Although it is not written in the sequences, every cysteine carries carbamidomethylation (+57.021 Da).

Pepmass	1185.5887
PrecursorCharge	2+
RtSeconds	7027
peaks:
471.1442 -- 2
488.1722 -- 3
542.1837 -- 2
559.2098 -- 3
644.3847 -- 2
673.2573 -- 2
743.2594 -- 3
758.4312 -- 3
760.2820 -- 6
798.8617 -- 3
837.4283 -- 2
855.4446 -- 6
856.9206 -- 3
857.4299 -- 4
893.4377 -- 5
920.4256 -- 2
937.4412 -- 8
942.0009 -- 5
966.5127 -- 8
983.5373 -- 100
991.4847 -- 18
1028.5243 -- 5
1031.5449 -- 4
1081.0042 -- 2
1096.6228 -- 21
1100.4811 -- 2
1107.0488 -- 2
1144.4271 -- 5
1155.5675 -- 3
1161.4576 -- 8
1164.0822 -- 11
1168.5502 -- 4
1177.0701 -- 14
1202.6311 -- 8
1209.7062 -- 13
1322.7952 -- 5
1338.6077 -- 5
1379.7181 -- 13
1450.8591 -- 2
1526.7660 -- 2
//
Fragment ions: y5 644.38 | y6 +N 758.43 | y8 +PQ 983.54 | y9 +I 1096.62 | y10 +I 1209.71 | y11 +I 1322.80 | y12 +Q 1450.86 | y16++ 942.00 | y19++ +TND 1107.05 | b4 488.17 | b5 +A 559.21 | b6 +N 673.26 | b7 +S 760.28 | b10 +CQI 1161.46 | y8-NH3 966.51 | b4-NH3 471.14 | b5-NH3 542.18 | b7-NH3 743.26 | b10-NH3 1144.43 | p-NH3++ 1177.07
Peptide: [+43.0058]-NTNDANSCQIIIPQNQVNRK
Reliability: confident
Not ruled out: none
Chemical formula: C95H160N34O35S; Monoisotopic mass: 2369.1506 Da; Mass error: +5.2 ppm; Explained intensity: 65%; Bonds covered: 12 of 19; Observed mass: 2369.163 Da

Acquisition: The biological material was derived from Homo sapiens. Sample conditions: material: cell line; strain: KURAMOCHI. Proteins were digested with trypsin. The technique used to fragment the peptides was HCD.